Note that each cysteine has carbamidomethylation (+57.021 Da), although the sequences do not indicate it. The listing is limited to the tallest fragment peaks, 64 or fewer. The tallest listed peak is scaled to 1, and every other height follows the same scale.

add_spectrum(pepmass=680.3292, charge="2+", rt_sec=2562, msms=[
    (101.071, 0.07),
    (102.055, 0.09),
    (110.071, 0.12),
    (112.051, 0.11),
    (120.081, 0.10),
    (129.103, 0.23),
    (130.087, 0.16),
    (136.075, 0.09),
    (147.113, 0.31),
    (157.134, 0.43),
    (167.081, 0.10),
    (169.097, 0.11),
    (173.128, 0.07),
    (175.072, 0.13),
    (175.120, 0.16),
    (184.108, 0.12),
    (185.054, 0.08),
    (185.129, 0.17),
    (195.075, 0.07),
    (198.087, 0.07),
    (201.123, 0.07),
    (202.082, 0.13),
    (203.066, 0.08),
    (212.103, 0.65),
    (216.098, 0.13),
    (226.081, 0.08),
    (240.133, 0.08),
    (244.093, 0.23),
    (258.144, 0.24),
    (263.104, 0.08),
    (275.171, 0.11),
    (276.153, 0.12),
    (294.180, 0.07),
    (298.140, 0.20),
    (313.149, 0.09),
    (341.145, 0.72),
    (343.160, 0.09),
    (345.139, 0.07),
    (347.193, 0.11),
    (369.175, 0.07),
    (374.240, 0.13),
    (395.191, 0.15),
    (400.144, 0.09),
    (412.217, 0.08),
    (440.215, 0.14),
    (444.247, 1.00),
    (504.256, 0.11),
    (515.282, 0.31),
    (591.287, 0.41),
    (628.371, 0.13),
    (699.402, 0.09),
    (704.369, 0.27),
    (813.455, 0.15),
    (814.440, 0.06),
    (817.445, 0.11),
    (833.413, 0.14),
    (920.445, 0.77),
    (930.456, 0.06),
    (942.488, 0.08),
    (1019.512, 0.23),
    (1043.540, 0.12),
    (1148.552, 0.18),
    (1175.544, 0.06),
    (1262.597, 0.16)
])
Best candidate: DSNTENALAPAEK (very likely, 90%)
Modified residues: none
Calculated mass: 1358.6314 Da
Error: +9.2 ppm
Bonds covered: 11 of 12
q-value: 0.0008
Fragment assignments: y1 147.113, y2 276.153, y3 347.193, y4 444.247, y5 515.282, y6 628.371, y7 699.402, y8 813.455, y9 942.488, y10 1043.540, b2 203.066, y1-H2O 129.103, y1-NH3 130.087, y2-H2O 258.144, b2-H2O 185.054, b4-H2O 400.144, a2 175.072, internal APA 240.133, internal PAE 298.140, internal NTE 345.139, internal APAE 369.175, imm(E) 102.055

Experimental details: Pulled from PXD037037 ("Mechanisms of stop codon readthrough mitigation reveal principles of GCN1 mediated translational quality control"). Species in the dataset: Caenorhabditis elegans and Homo sapiens. Digested with trypsin. Measured on Q Exactive HF (HCD).